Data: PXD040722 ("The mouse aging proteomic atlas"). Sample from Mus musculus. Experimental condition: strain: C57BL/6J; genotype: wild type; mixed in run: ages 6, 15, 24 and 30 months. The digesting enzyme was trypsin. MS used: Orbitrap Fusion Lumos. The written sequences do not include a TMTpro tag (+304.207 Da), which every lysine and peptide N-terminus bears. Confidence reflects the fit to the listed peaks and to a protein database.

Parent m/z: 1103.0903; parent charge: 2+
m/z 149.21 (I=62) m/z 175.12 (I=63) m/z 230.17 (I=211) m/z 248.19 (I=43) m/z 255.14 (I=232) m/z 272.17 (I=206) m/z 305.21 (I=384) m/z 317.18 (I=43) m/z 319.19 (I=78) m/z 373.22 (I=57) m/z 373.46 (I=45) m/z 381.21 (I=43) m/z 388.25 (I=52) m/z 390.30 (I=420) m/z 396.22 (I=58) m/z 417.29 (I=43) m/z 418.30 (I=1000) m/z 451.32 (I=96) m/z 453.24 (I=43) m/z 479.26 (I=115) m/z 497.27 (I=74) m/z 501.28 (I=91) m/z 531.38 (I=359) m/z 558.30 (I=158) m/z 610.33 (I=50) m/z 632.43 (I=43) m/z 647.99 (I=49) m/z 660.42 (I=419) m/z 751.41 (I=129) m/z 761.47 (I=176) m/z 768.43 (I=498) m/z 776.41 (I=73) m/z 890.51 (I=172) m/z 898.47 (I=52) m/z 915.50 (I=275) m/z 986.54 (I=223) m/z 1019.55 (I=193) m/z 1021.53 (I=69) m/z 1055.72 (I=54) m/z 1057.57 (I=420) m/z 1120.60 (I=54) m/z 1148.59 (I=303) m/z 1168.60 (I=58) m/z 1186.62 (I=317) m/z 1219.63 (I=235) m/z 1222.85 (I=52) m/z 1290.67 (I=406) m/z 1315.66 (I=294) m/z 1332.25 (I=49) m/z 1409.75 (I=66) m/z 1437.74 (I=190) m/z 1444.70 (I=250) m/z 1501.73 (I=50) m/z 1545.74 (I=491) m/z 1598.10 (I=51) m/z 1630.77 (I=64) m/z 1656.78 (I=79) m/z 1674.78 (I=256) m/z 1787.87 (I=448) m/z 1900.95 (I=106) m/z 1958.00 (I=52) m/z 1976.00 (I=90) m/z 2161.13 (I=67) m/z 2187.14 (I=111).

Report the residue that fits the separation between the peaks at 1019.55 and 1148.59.
The observed gap, 129.04, agrees with the residue mass of glutamate (E), 129.04.

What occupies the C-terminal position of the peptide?
Arginine (R)

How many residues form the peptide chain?
It contains 18 residues.

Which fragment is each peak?
y1 at 175.12, y2-17 at 255.14, y2 at 272.17, cleaved tag at 305.21, y3 at 373.22, a1 at 390.30, int(PLGGA) at 396.22, b1 at 418.30, int(PLGGAT) at 497.27, y5 at 501.28, b2 at 531.38, y6 at 558.30, a3 at 632.43, b3 at 660.42, y8-17 at 751.41, b4 at 761.47, y8 at 768.43, b5 at 890.51, y9-17 at 898.47, y9 at 915.50, y10 at 986.54, b6 at 1019.55, y11 at 1057.57, a7 at 1120.60, b7 at 1148.59, y12-18 at 1168.60, y12 at 1186.62, b8 at 1219.63, b9 at 1290.67, y13 at 1315.66, a10 at 1409.75, b10 at 1437.74, y14 at 1444.70, y15 at 1545.74, y16-18 at 1656.78, y16 at 1674.78, y17 at 1787.87

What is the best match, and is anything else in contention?
LLETEEEAAFPLGGATPR
Conf.: 99%

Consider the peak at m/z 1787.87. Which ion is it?
m/z 1787.87 is labelled y17, which refers to the last 17 residues (LETEEEAAFPLGGATPR), charge 1+.

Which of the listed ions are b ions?
b1, b2, b3, b4, b5, b6, b7, b8, b9 and b10.

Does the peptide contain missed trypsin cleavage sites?
No site was missed.

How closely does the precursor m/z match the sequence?
Against the calculated m/z of 1103.0898, the error is +0.5 ppm.